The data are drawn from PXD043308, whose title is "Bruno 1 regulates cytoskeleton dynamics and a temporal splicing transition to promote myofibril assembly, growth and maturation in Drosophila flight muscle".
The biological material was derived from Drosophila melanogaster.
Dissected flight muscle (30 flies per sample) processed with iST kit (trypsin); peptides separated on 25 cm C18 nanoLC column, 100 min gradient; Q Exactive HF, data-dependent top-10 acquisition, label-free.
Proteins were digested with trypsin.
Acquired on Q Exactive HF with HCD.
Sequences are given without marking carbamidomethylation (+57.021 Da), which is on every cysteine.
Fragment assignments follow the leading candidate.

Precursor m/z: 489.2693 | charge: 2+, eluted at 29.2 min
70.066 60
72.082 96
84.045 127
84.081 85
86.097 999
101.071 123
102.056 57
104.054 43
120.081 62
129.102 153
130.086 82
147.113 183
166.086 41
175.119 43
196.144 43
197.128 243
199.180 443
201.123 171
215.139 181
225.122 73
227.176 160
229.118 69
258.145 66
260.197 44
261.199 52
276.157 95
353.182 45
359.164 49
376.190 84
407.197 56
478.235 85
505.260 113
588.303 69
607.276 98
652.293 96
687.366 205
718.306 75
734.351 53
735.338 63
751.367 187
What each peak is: y1 (147.113), y2 (276.157), y5 (505.260), y6 (652.293), y7 (751.367), y7^2 (376.190), b2 (227.176), y1-18 (129.102), y1-17 (130.086), y2-18 (258.145), y6-64 (588.303), y7-64 (687.366), y7-17 (734.351), a2 (199.180), imm(V) (72.082), imm(E-18) (84.045), imm(K-17) (84.081), imm(L/I) (86.097), imm(E) (102.056), imm(M) (104.054)
Proposed sequence: IIVM(+15.99)GTAEK
P(correct): 0.99
Modified residues: oxidation on M4; Elemental formula: C42H76N10O14S; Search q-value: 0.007; Species: Drosophila melanogaster
Likely co-fragmented peptide: ELQEAMEK/2 at m/z 489.23, with y3 (407.197), y4 (478.235), y5 (607.276), y6 (735.338)